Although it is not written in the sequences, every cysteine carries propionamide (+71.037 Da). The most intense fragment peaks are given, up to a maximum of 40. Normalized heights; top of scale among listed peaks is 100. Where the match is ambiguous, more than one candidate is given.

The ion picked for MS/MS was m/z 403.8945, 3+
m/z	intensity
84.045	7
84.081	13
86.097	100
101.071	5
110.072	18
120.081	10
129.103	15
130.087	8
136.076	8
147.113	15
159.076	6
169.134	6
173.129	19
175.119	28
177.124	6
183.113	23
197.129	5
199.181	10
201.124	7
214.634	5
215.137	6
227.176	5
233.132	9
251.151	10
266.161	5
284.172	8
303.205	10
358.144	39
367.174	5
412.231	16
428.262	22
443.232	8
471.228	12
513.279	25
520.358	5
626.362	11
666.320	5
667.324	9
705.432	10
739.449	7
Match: [Glu->pyro-Glu]-EVM[Oxidation]ILITGAHK
Confidence in the match: fair
Measured neutral mass: 1208.662 Da
Explained peaks:
84.045	7	a1
84.081	13	imm. K-NH3
86.097	100	imm. L/I
101.071	5	?
110.072	18	imm. H
120.081	10	?
129.103	15	y1-H2O
130.087	8	y1-NH3
136.076	8	?
147.113	15	y1
159.076	6	int. TG
169.134	6	?
173.129	19	?
175.119	28	?
177.124	6	?
183.113	23	a2
197.129	5	int. IT-H2O
199.181	10	int. IL-CO
201.124	7	?
214.634	5	?
215.137	6	int. IT
227.176	5	int. IL
233.132	9	?
251.151	10	?
266.161	5	y2-H2O
284.172	8	y2
303.205	10	?
358.144	39	b3
367.174	5	int. TGAH
412.231	16	y4
428.262	22	?
443.232	8	a4
471.228	12	b4
513.279	25	y5
520.358	5	?
626.362	11	y6
666.320	5	?
667.324	9	?
705.432	10	?
739.449	7	y7

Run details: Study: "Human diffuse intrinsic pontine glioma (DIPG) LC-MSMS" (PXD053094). Derived from Homo sapiens. Sample details: material: anti-Flag immunoprecipitate from whole-cell lysate; extract: Flag affinity pull-down, SDS-PAGE gel bands. Protease used: trypsin. The fragmentation method was HCD, and the measurements were made on Q Exactive HF.